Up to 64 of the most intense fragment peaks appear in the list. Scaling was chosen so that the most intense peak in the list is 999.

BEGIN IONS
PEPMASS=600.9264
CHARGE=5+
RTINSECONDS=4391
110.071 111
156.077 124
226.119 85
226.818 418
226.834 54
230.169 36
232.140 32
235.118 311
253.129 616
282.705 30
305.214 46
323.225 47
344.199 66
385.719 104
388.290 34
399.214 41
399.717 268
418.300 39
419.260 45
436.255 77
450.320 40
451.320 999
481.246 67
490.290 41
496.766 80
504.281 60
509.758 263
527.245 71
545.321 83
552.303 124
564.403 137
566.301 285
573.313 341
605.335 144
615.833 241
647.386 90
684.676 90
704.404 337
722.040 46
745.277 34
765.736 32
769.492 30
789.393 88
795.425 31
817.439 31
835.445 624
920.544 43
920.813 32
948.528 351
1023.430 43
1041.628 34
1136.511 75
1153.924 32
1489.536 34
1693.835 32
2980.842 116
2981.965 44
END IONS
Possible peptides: {"[TMTpro]-MHPQYGLVIMNNHPNISDAIK[TMTpro]": "firm, 99%"}
Theoretical neutral mass: 2999.5970 Da
Error: -0.5 ppm
Precursor neutral mass: 2999.596 Da
Stretches of unproven order: P3-Q4, I9-I16, S17-D18
Interpreted peaks: immonium H = 110.071 | y2^2 = 282.705 | tag ion = 305.214 | int(VIM) = 344.199 | b4^2 = 399.717 | b1 = 436.255 | y1 = 451.320 | b5^2 = 481.246 | b6^2 = 509.758 | int(PNISD) = 527.245 | a2 = 545.321 | y2 = 564.403 | b7^2 = 566.301 | b2 = 573.313 | b8^2 = 615.833 | b16^3 = 722.040 | b18^3 = 789.393

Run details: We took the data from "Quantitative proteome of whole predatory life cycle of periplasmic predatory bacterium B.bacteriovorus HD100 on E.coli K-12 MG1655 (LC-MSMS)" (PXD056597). Source species: Bdellovibrio bacteriovorus HD100. Recorded for this sample: strain: HD100 and K-12 MG1655; material: cell pellet; genotype: wild type; medium: Ca/HEPES buffer. The protein sample was treated with trypsin for digestion. The data come from Orbitrap Fusion Lumos.